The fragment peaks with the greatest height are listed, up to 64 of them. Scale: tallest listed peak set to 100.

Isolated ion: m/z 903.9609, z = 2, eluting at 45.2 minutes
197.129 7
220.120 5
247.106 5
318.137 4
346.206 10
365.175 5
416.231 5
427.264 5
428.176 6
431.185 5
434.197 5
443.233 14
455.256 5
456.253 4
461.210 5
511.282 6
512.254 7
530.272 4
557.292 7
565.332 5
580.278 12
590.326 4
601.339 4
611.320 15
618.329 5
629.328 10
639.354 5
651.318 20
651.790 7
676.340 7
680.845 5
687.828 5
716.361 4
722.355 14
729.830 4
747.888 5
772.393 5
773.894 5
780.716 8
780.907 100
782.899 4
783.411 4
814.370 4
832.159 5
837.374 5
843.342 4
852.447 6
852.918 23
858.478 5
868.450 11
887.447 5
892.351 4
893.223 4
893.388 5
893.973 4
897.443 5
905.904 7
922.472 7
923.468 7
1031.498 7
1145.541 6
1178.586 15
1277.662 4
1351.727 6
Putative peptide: M(+15.99)VPVSVQQSLAAYNQR - 99%
PTMs: oxidation on M1
Precursor mass error: -1.2 ppm
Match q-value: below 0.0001
Protein match: Programmed cell death 6-interacting protein (PDCD6IP, Q8WUM4)
Taxon: Homo sapiens
Labelled peaks:
780.907	y14++
651.318	y5
1178.586	y10
611.320	b6-H2O
443.233	b4
722.355	y6
580.278	y4
629.328	b6
512.254	b5-H2O
923.468	y8 isotope
197.129	int(VP)
922.472	y8
511.282	int(PVSVQ)
565.332	b6-CH4SO
772.393	y14-NH3++
601.339	a6
1277.662	y11
530.272	b5

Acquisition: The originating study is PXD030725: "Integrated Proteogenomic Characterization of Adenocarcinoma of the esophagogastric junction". The sample analysed here came from Homo sapiens. Recorded for this sample: material: esophagogastric junction tissue. The digesting enzyme was trypsin. Instrument | autoflex.